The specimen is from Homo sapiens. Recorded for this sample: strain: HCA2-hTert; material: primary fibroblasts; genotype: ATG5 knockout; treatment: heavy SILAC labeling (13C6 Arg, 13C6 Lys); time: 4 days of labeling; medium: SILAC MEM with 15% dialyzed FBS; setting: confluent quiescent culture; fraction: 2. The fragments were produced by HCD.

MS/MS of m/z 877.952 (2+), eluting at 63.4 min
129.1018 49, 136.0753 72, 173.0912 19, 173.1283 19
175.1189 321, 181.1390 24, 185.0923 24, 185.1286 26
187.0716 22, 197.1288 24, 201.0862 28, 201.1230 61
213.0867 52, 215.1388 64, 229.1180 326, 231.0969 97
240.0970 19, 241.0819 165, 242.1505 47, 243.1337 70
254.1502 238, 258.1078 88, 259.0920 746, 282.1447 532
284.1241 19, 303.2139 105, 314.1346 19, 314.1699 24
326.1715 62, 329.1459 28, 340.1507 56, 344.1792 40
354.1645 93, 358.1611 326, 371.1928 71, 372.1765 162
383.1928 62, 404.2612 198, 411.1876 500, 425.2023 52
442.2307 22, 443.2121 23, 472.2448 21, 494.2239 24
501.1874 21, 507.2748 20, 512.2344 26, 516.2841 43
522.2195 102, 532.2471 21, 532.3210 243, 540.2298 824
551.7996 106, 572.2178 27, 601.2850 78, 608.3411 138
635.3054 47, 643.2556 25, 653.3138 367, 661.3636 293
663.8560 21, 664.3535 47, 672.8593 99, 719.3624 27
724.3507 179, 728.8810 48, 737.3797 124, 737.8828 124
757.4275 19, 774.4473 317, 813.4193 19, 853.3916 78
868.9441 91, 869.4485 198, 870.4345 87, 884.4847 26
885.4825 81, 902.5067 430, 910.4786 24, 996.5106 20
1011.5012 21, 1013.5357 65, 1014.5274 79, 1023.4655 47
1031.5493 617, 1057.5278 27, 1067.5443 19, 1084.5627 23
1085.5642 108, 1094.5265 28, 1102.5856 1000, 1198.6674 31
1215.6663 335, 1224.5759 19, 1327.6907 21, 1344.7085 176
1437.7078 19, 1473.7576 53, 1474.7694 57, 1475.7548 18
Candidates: {"(-17.03)-QAVEELAEQLEQTKR": 0.99}
Chemical formula: C74H123N21O28
Bonds covered: 12 of 14
From protein: Myosin-9 (MYH9, P35579)
Location: 1196-1210
Neutral mass: 1753.889 Da
Fragment matches: 173.09 internal AE-CO; 175.12 y1; 185.13 internal LA; 201.09 internal AE; 201.12 internal VE-CO; 215.14 internal EL-CO; 229.12 internal VE; 231.10 internal EE-CO; 240.10 internal EQ-H2O; 241.08 internal EE-H2O; 242.15 internal QL; 243.13 internal EL; 254.15 a3; 258.11 internal EQ; 259.09 internal EE; 282.14 b3; 303.21 y2; 314.17 internal ELA; 329.15 internal AEQ; 340.15 internal VEE-H2O; 354.16 internal EEL-H2O; 358.16 internal VEE; 371.19 internal EQL; 372.18 internal EEL; 383.19 a4; 404.26 y3; 411.19 b4; 442.23 internal LAEQ; 443.21 internal EELA; 507.27 y8-H2O^2; 512.23 a5; 522.22 b5-H2O; 532.32 y4; 540.23 b5; 551.80 y9^2; 608.34 y10^2; 635.31 b6-H2O; 653.31 b6; 661.36 y5; 663.86 y11-H2O^2; 672.86 y11^2; 724.35 b7; 737.38 y12^2; 737.88 y12^2 13C; 757.43 y6-NH3; 774.45 y6; 853.39 b8; 868.94 p-H2O^2; 885.48 y7-NH3; 902.51 y7; 1013.54 y8-H2O; 1014.53 y8-NH3; 1031.55 y8; 1085.56 y9-NH3; 1094.53 b10; 1102.59 y9; 1215.67 y10; 1327.69 y11-NH3; 1344.71 y11; 1473.76 y12; 1474.77 y12 13C